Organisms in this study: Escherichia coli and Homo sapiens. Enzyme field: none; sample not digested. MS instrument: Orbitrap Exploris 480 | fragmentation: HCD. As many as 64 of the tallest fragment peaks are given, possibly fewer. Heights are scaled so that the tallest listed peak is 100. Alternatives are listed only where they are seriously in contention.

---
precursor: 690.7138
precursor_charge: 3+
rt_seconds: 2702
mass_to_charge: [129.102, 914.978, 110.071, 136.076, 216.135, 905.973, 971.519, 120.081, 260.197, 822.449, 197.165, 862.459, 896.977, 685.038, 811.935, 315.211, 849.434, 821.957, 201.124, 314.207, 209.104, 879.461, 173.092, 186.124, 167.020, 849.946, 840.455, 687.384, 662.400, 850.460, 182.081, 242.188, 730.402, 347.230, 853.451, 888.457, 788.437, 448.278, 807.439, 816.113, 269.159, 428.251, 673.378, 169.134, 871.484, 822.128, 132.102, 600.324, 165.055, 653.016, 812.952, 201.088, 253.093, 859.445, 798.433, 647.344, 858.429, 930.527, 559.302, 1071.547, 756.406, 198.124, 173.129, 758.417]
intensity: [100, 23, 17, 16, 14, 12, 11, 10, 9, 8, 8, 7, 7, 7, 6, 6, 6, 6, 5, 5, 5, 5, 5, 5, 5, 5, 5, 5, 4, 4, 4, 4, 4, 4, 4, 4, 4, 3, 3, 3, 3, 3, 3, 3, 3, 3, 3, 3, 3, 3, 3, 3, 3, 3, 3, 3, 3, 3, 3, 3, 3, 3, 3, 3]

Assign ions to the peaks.
120.081 imm. F
132.102 y1
136.076 imm. Y
242.188 b2
260.197 y2
347.230 y3
428.251 b4
448.278 y4
600.324 b11++
685.038 precursor-NH3+++
730.402 b13++
758.417 y6
811.935 b14++
853.451 b15-H2O++
862.459 b15++
879.461 y15++
905.973 b16++
914.978 y16++
971.519 y17++

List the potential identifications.
KIADGSVKREDIFYTSKL
P(correct): 99%
Other contenders: -

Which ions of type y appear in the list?
y1, y2, y3, y4, y6, y15, y16 and y17.

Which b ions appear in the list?
b2, b4, b11, b13, b14, b15 and b16.

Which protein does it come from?
Aldo-keto reductase family 1 member C1 (AKR1C1, Q04828, Homo sapiens), residues 68 to 85; number of other genes with the same peptide: 3.